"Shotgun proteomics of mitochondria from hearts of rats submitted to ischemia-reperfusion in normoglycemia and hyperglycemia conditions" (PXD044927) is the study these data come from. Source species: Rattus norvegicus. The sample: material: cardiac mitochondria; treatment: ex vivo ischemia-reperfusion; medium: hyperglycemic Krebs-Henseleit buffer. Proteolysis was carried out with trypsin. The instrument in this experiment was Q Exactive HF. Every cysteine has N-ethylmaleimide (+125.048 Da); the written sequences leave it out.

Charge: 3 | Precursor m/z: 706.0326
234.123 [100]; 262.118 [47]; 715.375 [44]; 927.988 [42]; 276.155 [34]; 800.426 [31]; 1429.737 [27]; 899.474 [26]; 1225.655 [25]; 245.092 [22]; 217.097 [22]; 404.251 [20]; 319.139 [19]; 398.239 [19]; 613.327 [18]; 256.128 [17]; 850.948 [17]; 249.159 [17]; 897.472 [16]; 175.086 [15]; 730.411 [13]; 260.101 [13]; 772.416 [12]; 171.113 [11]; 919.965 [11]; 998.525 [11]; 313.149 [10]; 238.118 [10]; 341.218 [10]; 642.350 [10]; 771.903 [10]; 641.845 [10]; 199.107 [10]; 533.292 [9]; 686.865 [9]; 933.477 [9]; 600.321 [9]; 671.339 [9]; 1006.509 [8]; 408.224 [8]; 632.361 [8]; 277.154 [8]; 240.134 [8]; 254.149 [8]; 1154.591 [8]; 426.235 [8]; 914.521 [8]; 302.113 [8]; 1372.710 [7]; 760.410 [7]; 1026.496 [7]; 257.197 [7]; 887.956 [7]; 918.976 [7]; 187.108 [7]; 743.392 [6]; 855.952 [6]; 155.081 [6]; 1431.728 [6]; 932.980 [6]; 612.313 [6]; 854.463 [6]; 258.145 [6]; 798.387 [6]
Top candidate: NFGPTGIGFGGLTHQVEKKE, very strong
Chemical formula: C95H146N26O29
Monoisotopic mass: 2115.0749 Da
Mass error: +0.5 ppm
Share of listed intensity explained: 68%
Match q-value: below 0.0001
Protein: Cysteine and glycine-rich protein 3 (Csrp3, P50463)
Location: 175-194
Protein's organism: Rattus norvegicus
Order not fixed by the main ion series: N1-F2, G6-I7, G10-L12, K19-E20
Assigned peaks: 155.081 (GP internal); 171.113 (GI internal); 199.107 (PT internal); 234.123 (a2); 238.118 (GPT-H2O internal); 245.092 (b2-NH3); 256.128 (GPT internal); 257.197 (KK internal); 258.145 (y2-H2O); 262.118 (b2); 276.155 (y2); 302.113 (b3-NH3); 313.149 (GPTG internal); 319.139 (b3); 404.251 (y3); 426.235 (PTGIG internal); 533.292 (y4); 613.327 (y11++); 632.361 (y5); 686.865 (y12++); 715.375 (y13++); 743.392 (y6-NH3); 760.410 (y6); 800.426 (y15++); 850.948 (y16++); 897.472 (y7); 899.474 (y17++); 918.976 (y18-H2O++); 927.988 (y18++); 998.525 (y8); 1225.655 (y11); 1372.710 (y12); 1429.737 (y13)